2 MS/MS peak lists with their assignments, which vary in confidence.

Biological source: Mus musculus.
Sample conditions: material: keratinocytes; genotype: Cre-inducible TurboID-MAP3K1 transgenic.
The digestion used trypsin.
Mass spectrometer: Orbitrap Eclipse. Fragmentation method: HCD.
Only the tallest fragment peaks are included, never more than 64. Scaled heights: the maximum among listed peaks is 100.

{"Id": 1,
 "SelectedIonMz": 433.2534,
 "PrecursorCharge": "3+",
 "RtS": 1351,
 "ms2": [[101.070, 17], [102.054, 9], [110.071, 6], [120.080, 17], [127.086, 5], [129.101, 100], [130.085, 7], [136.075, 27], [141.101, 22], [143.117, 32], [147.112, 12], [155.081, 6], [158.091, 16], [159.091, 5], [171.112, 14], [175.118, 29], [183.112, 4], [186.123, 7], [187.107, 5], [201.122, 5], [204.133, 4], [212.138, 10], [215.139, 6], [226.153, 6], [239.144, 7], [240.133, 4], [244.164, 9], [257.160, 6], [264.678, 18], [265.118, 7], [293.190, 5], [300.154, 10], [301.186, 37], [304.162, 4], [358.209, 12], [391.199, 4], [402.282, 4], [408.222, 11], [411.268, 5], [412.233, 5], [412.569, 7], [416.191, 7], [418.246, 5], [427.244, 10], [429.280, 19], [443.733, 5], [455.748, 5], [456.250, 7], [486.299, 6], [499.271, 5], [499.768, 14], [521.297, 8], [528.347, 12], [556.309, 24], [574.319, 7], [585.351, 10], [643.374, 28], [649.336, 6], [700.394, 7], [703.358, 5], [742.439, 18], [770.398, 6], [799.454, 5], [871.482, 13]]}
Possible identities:
#1 [Carbamidomethyl]-AKGLEVDVKGPK (moderate)
#2 AK[Carbamidomethyl]GLEVDVKGPK (very weak)
#3 AKGLE[Carbamidomethyl]VDVKGPK (very weak)
These differ only in where the modification sits.
Protein match: AHNAK nucleoprotein (Ahnak, E9Q616) | Measured neutral mass: 1296.738 Da
Ion assignments (first sequence): y1 at 147.112; y2 at 244.164; y3 at 301.186; y4 at 429.280; y5 at 528.347; y5++ at 264.678; y6 at 643.374; y7 at 742.439; y8 at 871.482; y10++ at 521.297; y11++ at 585.351; b2 at 257.160; b5 at 556.309; b7 at 770.398; y1-H2O at 129.101; y1-NH3 at 130.085; y2-H2O at 226.153; y4-H2O at 411.268; b2-NH3 at 240.133; b2-H2O++ at 120.080; a1 at 101.070; precursor-H2O+++ at 427.244; internal GLE at 300.154; Imm-E at 102.054

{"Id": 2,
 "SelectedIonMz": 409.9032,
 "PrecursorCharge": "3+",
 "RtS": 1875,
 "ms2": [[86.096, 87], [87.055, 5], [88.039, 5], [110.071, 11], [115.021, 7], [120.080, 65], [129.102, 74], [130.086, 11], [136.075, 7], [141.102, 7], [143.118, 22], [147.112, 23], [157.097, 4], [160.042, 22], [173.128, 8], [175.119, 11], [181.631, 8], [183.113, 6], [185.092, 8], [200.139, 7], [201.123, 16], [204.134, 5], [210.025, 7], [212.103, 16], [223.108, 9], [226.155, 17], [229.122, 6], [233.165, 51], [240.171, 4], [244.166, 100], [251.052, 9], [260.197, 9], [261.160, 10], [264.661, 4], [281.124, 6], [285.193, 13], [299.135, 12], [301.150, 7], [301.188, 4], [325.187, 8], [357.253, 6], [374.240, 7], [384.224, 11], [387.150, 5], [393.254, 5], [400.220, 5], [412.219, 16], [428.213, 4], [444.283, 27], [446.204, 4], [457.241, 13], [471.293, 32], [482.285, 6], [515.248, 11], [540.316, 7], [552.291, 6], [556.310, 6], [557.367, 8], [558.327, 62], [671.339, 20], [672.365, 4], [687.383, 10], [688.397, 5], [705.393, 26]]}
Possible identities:
#1 [Carbamidomethyl]-VKGDVDISLPK (weak)
#2 VK[Carbamidomethyl]GDVDISLPK (very weak)
#3 VKGD[Carbamidomethyl]VDISLPK (very weak)
These differ only in where the modification sits.
Protein match: AHNAK nucleoprotein (Ahnak, E9Q616) | Measured neutral mass: 1226.688 Da
Ion assignments (first sequence): y1 at 147.112; y2 at 244.166; y3 at 357.253; y4 at 444.283; y5 at 557.367; b1 at 157.097; b2 at 285.193; b4 at 457.241; b4++ at 229.122; b5 at 556.310; b6 at 671.339; y1-NH3 at 130.086; y2-H2O at 226.155; b3-NH3 at 325.187; a1 at 129.102; internal KGD at 301.150; internal GDVD at 387.150; internal KGDV at 400.220; Imm-L/I at 86.096; Imm-D at 88.039